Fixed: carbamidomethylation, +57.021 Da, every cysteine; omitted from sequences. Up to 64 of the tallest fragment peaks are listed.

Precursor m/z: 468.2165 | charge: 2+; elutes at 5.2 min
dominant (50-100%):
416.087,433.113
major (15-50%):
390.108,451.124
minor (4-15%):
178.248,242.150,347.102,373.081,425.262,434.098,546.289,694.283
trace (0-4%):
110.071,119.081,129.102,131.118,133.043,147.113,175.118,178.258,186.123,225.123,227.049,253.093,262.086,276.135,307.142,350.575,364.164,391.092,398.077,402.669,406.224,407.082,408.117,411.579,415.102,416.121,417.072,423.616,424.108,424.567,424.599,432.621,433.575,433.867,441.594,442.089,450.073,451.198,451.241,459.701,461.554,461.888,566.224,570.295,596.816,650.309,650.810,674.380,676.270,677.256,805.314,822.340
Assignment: IQQDSGCK, 90%
Chemical formula: C36H62N12O15S; Explained intensity: 11%; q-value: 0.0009; From protein: Far upstream element-binding protein 2 (KHSRP, Q92945); Position in protein: 170-177; Taxon: Homo sapiens; Observed mass: 934.418 Da; Order not shown by the fragments: none
Ion assignments: 129.102: y1-H2O | 133.043: C(cam) immonium | 147.113: y1 | 225.123: b2-NH3 | 242.150: b2 | 307.142: y2 | 364.164: y3 | 402.669: y7-H2O^2+ | 451.198: y4 | 459.701: parent-NH3^2+ | 566.224: y5 | 676.270: y6-H2O | 677.256: y6-NH3 | 694.283: y6 | 805.314: y7-NH3 | 822.340: y7

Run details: In terms of species, the sample is from Homo sapiens. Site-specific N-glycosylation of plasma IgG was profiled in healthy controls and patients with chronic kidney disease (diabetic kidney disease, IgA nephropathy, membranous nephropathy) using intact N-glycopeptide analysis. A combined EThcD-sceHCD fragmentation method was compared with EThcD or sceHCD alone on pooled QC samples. Proteolytic enzyme: trypsin. Tandem mass spectra were obtained on Orbitrap Fusion Lumos by means of HCD fragmentation.